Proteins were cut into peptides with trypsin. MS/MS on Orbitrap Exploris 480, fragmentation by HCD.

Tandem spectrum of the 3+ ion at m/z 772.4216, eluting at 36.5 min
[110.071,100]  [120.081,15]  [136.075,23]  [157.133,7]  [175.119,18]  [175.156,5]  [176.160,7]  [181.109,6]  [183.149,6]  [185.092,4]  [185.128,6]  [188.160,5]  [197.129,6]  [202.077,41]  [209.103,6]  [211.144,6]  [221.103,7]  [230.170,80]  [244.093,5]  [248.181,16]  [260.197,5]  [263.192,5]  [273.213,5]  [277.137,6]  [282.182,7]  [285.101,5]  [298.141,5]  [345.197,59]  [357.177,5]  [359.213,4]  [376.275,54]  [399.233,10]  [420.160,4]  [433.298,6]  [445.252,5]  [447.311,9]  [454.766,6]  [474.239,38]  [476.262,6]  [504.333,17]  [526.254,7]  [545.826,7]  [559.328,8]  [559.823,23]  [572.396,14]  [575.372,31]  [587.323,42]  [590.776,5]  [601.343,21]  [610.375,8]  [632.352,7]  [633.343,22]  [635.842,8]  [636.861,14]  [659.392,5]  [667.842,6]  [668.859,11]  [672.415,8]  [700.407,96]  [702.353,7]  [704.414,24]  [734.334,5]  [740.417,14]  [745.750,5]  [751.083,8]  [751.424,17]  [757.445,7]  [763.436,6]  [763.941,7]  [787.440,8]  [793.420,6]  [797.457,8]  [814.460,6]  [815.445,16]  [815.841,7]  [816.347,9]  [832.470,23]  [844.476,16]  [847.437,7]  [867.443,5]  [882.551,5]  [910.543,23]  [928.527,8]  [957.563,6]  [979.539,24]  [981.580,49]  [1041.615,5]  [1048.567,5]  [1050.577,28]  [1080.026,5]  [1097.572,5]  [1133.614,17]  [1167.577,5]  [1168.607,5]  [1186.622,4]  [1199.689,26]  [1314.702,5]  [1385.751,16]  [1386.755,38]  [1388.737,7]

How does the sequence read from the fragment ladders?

With a charge of 3+, the precursor at m/z 772.4216 amounts to 2314.243 Da as a neutral molecule.

Start at 19.018 (water plus a proton) and follow the y series from the C-terminus:
y1 376.275: +357.257 = K(+229.16)
y2 504.333: +128.058 = Q
y3 575.372: +71.039 = A
y4 704.414: +129.042 = E
y5 832.470: +128.056 = Q
y6 979.539: +147.069 = F
y7 1050.577: +71.038 = A
From the final y ion to the whole peptide (MH+): 1264.67 = unidentified residues

The b-ion series, read from the N-terminus, with a start of 1.007 (one proton):
b1 359.213: +358.206 = E with the terminal +229.16
b2 474.239: +115.026 = D
b3 587.323: +113.084 = L/I
b4 700.407: +113.084 = L/I
b5 797.457: +97.050 = P
b6 910.543: +113.086 = L/I
b7 981.580: +71.037 = A

Joining the ladders at b 981.580 and y 1050.577: 284.10 = a gap, perhaps H + M(+15.99)

That gives [+229.1629]-EDLLPLA[284.10 Da]AFQEAQK[+229.1629]; these steps do not settle the rest. Read L as L or I.

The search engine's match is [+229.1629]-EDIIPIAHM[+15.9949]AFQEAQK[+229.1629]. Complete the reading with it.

The gap of 284.10 is HM[+15.9949], calculated 284.094.
Calculated mass 2314.240 Da; observed 2314.243 Da.

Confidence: secure
Fragment assignments: y(1) (376.275), y(2) (504.333), y(3) (575.372), y(4) (704.414), y(5) (832.470), y(6) (979.539), y(7) (1050.577), y(9)^2+ (667.842), b(1) (359.213), b(2) (474.239), b(3) (587.323), b(4) (700.407), b(5) (797.457), b(6) (910.543), b(7) (981.580), b(8)^2+ (559.823), b(9)^2+ (633.343), b(10)^2+ (668.859), y(5)-H2O (814.460), y(5)-NH3 (815.445), y(8)-CH4SO (1133.614), y(9)-CH4SO^2+ (635.842), a(3) (559.328), a(4) (672.415), a(6) (882.551), prec-CH4SO^3+ (751.083), internal IA-CO (157.133), internal AH-CO (181.109), internal IP-CO (183.149), internal IA (185.128), internal AH (209.103), internal IP (211.144), internal PIA (282.182), internal HM[+15.9949] (285.101), Imm-H (110.071), Imm-F (120.081), tag ion (230.170), prec-CH4SO^3+ iso1 (751.424)